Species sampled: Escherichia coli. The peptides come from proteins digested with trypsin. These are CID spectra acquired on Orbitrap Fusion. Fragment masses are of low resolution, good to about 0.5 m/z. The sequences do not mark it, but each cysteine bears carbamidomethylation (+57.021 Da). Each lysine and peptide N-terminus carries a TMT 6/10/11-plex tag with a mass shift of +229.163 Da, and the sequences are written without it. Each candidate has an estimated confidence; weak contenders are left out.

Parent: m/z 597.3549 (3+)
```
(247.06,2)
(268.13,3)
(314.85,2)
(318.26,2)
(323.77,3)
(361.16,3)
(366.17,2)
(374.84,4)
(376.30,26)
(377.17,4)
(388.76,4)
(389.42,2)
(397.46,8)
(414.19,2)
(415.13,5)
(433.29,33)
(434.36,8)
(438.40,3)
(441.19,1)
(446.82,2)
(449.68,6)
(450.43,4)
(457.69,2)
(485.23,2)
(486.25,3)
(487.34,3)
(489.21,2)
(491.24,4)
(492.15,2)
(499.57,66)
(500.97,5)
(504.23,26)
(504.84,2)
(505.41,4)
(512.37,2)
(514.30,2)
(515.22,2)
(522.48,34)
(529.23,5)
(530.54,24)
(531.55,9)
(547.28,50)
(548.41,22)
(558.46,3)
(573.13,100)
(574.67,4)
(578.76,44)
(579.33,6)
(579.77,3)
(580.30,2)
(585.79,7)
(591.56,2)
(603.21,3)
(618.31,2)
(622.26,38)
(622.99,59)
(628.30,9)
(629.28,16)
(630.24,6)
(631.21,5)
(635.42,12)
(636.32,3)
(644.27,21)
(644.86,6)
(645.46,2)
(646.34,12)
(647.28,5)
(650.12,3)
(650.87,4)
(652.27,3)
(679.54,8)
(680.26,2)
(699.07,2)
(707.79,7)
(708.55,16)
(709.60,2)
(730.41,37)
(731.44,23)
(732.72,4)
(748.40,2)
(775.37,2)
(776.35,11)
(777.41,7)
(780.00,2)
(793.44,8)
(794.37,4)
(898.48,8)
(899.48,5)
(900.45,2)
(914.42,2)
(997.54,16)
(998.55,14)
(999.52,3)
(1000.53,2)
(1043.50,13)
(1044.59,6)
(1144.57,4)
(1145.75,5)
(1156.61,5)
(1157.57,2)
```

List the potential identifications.
  NVMGVPAVFVNGK	99%

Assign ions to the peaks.
376.30	y1
377.17	y1 isotope
397.46	y5 2+
414.19	b6 2+
433.29	y2
434.36	y2 isotope
446.82	y6 2+
499.57	b8 2+
547.28	y3
548.41	y3 isotope
573.13	b9 2+
622.26	b10 2+
628.30	y4-H2O
629.28	y4-NH3
630.24	y4-NH3 isotope
646.34	y4
647.28	y4 isotope
730.41	b5
731.44	b5 isotope
776.35	y5-NH3
777.41	y5-NH3 isotope
793.44	y5
794.37	y5 isotope
898.48	b7
899.48	b7 isotope
997.54	b8
1144.57	b9